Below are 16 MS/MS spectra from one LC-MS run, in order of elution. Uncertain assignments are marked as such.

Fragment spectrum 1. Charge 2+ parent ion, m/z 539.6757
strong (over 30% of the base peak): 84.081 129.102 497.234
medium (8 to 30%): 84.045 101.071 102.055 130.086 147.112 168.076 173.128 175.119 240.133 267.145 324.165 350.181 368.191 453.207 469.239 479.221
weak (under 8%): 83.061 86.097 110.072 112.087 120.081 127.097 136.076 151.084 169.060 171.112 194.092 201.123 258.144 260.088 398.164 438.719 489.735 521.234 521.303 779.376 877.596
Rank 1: unidentified

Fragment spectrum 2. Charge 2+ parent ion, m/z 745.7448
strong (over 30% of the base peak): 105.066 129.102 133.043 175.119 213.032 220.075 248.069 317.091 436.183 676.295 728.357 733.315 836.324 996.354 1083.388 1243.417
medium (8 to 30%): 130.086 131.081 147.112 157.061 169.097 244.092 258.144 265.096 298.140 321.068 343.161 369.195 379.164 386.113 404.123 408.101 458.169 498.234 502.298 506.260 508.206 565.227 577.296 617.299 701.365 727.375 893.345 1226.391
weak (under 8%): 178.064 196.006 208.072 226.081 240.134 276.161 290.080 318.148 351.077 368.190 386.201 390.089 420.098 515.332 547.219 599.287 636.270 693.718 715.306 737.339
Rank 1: none found

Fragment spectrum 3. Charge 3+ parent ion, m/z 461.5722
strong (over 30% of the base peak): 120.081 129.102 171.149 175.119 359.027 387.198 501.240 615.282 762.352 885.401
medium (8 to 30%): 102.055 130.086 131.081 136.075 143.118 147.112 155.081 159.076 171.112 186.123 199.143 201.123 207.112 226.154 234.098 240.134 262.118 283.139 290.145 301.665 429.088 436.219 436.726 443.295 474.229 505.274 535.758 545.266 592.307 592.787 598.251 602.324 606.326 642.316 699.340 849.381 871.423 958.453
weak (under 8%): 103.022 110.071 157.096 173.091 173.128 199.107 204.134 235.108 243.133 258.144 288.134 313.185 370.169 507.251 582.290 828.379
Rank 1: VVNGKGEGPASPDR (prob. 99%)
Theoretical neutral mass: 1381.6950 Da; Intensity explained: 30%
Fragment matches: 102.055 (E immonium), 171.149 (a2), 175.119 (y1), 199.143 (b2), 290.145 (y2), 313.185 (b3), 370.169 (y3-NH3), 387.198 (y3), 474.229 (y4), 507.251 (y10++), 535.758 (y11++), 545.266 (y5), 592.787 (y12++), 642.316 (y6), 699.340 (y7), 828.379 (y8), 885.401 (y9)
Looks chimeric with: ASFNNPDR, 2+, precursor 460.71. Ions: 159.076 (b2), 501.240 (y4), 615.282 (y5), 762.352 (y6), 849.381 (y7)

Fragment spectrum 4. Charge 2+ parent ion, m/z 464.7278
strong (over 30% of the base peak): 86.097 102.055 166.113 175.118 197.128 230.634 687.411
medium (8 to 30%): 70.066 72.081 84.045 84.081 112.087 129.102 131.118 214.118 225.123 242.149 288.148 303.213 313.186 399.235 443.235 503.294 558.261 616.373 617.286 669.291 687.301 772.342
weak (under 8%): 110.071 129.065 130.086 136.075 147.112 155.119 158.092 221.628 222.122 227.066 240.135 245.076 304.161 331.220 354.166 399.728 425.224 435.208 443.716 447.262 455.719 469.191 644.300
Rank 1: [-17.0265]-QLEDERR (prob. 95%)
Theoretical neutral mass: 927.4410 Da; Intensity explained: 44%
Fragment matches: 84.045 (a1), 86.097 (L/I immonium), 102.055 (E immonium), 112.087 (R-NH3 immonium), 158.092 (y1-NH3), 175.118 (y1), 197.128 (a2), 225.123 (b2), 288.148 (y4++), 331.220 (y2), 354.166 (b3), 443.235 (y3-NH3), 455.719 (parent-H2O++), 469.191 (b4), 558.261 (y4-NH3), 687.301 (y5-NH3)
Looks chimeric with: LQAIAEKR, 2+, precursor 464.78. Ions: 242.149 (b2), 303.213 (y2), 313.186 (b3), 503.294 (y4), 616.373 (y5), 687.411 (y6)

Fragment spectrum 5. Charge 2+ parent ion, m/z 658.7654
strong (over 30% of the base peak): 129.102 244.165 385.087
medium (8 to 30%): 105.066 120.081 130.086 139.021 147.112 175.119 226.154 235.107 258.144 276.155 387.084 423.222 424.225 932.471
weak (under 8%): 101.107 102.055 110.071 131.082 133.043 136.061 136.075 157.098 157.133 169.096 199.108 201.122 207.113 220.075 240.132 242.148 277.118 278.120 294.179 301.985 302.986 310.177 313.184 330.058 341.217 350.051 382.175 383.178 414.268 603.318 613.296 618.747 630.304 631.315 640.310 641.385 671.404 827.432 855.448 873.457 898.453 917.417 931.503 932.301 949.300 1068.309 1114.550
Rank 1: unassigned

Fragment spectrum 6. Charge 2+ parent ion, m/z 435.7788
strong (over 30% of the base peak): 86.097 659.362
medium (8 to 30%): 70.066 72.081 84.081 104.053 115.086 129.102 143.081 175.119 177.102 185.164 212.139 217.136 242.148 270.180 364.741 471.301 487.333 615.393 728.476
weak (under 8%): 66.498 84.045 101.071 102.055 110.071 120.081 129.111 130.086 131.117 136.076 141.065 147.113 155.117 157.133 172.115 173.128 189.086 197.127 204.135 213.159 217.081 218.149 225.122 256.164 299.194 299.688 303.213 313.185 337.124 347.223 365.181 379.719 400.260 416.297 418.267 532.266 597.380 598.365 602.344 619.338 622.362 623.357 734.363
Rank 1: unidentified

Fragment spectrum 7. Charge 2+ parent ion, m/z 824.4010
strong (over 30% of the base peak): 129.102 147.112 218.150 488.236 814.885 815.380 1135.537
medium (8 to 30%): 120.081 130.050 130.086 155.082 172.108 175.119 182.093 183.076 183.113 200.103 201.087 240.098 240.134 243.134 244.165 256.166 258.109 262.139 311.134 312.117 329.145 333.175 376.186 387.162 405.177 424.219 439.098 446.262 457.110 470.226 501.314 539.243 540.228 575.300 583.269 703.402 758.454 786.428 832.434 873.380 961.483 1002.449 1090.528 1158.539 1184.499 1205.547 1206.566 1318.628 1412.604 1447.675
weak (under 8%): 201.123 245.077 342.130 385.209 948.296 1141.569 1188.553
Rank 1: QAELDEEEKEIDAK picked at isotope +1 (prob. 90%)
Theoretical neutral mass: 1645.7683 Da; Intensity explained: 60%
Fragment matches: 129.102 (y1-H2O), 130.086 (y1-NH3), 147.112 (y1), 172.108 (a2), 182.093 (b2-H2O), 183.076 (b2-NH3), 200.103 (b2), 201.087 (internal AE), 201.123 (y2-NH3), 218.150 (y2), 243.134 (internal EL), 245.077 (internal DE), 311.134 (b3-H2O), 312.117 (b3-NH3), 329.145 (b3), 333.175 (y3), 424.219 (b4-H2O), 446.262 (y4), 539.243 (b5-H2O), 540.228 (b5-NH3), 575.300 (y5), 703.402 (y6), 814.885 (parent-H2O++), 815.380 (parent-NH3++), 832.434 (y7), 961.483 (y8), 1090.528 (y9), 1184.499 (b10-NH3), 1205.547 (y10), 1318.628 (y11), 1412.604 (b12-NH3), 1447.675 (y12)

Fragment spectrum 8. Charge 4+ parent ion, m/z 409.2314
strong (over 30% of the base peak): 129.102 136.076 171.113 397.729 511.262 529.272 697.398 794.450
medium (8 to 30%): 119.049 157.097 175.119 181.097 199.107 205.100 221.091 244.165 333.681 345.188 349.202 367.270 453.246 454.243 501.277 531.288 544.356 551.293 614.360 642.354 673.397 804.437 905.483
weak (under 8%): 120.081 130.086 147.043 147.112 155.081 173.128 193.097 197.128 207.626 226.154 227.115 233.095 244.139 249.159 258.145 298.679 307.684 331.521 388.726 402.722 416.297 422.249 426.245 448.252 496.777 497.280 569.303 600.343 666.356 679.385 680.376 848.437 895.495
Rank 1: SRTPSLPTPPAREPK (prob. 99%)
Theoretical neutral mass: 1632.8948 Da; Intensity explained: 63%
Fragment matches: 129.102 (y1-H2O), 130.086 (y1-NH3), 147.112 (y1), 171.113 (internal TP-CO), 181.097 (internal TP-H2O), 199.107 (internal TP), 226.154 (y2-H2O), 227.115 (b2-NH3), 244.139 (b2), 244.165 (y2), 331.521 (y9+++), 345.188 (b3), 349.202 (y6++), 388.726 (y7-H2O++), 397.729 (y7++), 422.249 (internal PPAR), 448.252 (y8++), 454.243 (internal PARE), 496.777 (y9++), 497.280 (y9++ M+1), 501.277 (a5), 511.262 (b5-H2O), 529.272 (b5), 551.293 (internal PPARE), 600.343 (y5), 614.360 (a6), 642.354 (b6), 679.385 (y6-H2O), 680.376 (y6-NH3), 697.398 (y6), 794.450 (y7), 895.495 (y8)
Looks chimeric with: YGVTMEQIKR, 3+, precursor 408.89. Ions: 175.119 (y1), 221.091 (b2), 416.297 (y3), 544.356 (y4), 673.397 (y5), 804.437 (y6), 905.483 (y7)

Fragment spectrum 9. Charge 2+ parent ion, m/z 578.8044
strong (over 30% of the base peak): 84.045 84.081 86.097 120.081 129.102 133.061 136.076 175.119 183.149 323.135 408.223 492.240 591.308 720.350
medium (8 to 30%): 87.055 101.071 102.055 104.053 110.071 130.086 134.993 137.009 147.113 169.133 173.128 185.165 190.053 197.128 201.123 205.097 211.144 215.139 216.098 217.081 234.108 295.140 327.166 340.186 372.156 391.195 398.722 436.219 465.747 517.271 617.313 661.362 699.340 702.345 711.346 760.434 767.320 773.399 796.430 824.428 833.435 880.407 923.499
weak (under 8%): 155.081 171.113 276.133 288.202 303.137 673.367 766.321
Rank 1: none found

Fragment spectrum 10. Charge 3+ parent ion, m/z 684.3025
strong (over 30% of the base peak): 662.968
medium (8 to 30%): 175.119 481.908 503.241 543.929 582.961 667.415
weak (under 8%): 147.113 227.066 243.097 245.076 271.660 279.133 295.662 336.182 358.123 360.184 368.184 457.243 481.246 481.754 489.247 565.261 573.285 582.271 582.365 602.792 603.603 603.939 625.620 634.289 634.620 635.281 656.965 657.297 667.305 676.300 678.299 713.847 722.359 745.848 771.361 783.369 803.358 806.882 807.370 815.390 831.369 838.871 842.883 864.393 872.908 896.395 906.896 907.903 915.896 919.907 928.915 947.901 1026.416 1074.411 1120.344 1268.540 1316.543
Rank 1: [+42.0106]-AEDADM[+15.9949]RNELEEMQRR (prob. 70%); or [+42.0106]-AEDADMRNELEEM[+15.9949]QRR (prob. 20%)
Positional isomers that this scan does not fully resolve.
Fragment matches for the first candidate: 175.119 (y1), 243.097 (b2), 295.662 (y4++), 358.123 (b3), 360.184 (y5++), 481.246 (y7++), 565.261 (y13+++), 573.285 (y4-NH3), 602.792 (y9++), 603.603 (y14+++), 603.939 (y14+++ M+1), 662.968 (parent-CH4SO+++), 678.299 (parent-H2O+++), 745.848 (y11-NH3++), 803.358 (y12-NH3++), 831.369 (y6-NH3), 838.871 (y13-NH3++), 896.395 (y14-NH3++), 1026.416 (b9-CH4SO), 1268.540 (b11-CH4SO)

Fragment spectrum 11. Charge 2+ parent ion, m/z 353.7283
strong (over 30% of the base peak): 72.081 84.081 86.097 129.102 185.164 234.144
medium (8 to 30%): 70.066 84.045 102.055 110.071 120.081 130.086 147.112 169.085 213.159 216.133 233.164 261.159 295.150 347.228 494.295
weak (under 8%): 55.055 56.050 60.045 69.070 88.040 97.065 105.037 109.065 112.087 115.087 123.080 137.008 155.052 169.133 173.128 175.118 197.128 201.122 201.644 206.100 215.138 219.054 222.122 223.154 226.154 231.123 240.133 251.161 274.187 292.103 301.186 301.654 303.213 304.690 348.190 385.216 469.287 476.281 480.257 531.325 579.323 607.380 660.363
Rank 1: no confident match

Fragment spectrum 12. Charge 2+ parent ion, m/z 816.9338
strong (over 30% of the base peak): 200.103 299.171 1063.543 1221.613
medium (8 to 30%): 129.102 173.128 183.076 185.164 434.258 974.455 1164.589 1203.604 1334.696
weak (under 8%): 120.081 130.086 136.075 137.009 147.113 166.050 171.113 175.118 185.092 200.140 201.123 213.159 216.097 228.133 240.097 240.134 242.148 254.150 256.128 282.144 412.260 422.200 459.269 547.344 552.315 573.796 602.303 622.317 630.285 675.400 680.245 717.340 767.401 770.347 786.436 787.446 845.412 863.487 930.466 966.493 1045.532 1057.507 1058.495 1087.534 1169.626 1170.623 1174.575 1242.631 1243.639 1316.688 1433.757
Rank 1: unknown

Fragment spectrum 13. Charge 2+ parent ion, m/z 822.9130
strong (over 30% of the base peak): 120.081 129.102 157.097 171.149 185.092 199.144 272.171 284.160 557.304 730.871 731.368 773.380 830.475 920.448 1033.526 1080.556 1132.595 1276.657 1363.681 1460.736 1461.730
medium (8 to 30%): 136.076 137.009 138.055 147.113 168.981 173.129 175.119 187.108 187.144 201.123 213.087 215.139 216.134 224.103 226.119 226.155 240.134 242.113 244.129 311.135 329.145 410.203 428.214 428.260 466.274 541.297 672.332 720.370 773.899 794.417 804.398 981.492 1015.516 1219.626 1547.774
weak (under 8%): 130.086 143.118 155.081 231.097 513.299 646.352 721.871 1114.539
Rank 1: unassigned

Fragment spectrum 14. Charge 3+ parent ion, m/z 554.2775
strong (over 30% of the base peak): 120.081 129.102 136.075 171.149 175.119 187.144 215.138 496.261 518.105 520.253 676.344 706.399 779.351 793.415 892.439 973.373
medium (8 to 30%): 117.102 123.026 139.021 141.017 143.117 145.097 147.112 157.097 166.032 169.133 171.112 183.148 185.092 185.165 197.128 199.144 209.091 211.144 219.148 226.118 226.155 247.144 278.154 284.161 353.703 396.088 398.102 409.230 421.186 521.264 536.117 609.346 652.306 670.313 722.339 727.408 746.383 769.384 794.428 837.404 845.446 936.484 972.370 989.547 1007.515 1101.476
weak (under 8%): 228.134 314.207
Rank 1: no peptide assigned

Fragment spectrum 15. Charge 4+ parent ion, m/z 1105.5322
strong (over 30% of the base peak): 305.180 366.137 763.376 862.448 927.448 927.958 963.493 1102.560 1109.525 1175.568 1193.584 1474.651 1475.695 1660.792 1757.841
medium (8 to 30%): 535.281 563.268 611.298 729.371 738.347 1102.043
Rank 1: no confident match

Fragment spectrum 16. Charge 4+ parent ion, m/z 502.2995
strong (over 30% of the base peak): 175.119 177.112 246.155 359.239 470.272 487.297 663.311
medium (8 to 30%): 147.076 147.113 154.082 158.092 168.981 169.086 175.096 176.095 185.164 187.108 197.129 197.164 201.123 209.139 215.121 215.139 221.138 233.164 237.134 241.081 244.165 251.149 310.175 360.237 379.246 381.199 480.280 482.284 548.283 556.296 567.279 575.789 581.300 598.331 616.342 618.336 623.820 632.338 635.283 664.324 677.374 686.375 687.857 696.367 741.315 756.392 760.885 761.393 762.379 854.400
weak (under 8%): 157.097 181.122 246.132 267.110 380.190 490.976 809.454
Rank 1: no reliable match

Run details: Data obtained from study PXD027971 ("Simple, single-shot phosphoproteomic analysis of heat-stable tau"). Species in the dataset: Macaca mulatta and Rattus norvegicus. Heat-stable (boiled, high salt, beta-mercaptoethanol) brain lysate; DTT or TCEP reduction, iodoacetamide alkylation, trypsin digestion, C18 desalting; total or TiO2-enriched phosphopeptides; nanoAcquity C18 140 min gradient, Q Exactive Plus, top-20 DDA HCD. Experimental condition: material: dorsolateral prefrontal cortex; time: 28.6 years of age; age group: aged; extract: heat-stable fraction, total lysate (unenriched). Proteolysis: trypsin.